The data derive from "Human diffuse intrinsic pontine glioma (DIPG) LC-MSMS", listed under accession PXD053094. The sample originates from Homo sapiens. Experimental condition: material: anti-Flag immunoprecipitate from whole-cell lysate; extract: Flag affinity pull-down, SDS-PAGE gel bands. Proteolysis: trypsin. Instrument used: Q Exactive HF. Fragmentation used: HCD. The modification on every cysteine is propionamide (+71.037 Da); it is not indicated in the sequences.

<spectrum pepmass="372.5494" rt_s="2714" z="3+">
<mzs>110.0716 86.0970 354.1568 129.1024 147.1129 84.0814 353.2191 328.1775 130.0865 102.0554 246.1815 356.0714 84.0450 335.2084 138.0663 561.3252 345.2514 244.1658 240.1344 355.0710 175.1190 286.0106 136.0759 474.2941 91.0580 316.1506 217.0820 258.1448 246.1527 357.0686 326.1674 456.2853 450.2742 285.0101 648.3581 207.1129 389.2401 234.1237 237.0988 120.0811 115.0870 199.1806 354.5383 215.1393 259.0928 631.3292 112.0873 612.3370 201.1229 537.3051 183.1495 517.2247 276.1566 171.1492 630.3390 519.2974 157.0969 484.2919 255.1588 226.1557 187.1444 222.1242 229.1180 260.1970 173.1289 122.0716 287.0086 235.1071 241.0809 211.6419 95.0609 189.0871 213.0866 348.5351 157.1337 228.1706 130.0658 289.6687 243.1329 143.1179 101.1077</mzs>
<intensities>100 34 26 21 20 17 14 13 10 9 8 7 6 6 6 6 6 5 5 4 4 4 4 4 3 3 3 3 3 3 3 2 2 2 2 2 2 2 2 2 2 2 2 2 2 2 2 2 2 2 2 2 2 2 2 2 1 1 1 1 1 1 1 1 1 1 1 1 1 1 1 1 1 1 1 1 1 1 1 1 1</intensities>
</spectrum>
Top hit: EKLPSSEVVK
Estimated confidence: confident
Modified residues: none
Elemental formula: C49H86N12O17
Calculated monoisotopic mass: 1114.6234 Da
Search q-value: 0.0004
Protein match: TRAF-interacting protein with FHA domain-containing protein A (TIFA, Q96CG3)
Residues: 39-48
Protein's organism: Homo sapiens
Precursor neutral mass: 1114.626 Da
What each peak is: 84.0450 (imm. E-H2O) | 84.0814 (imm. K-NH3) | 86.0970 (imm. L/I) | 101.1077 (imm. K) | 102.0554 (a1+) | 129.1024 (y1-H2O+) | 130.0865 (y1-NH3+) | 147.1129 (y1+) | 173.1289 (y3++) | 228.1706 (y2-H2O+) | 240.1344 (b2-H2O+) | 246.1815 (y2+) | 258.1448 (b2+) | 316.1506 (int. SEV) | 345.2514 (y3+) | 353.2191 (b3-H2O+) | 450.2742 (b4-H2O+) | 456.2853 (y4-H2O+) | 474.2941 (y4+) | 537.3051 (b5-H2O+) | 561.3252 (y5+) | 631.3292 (y6-NH3+) | 648.3581 (y6+)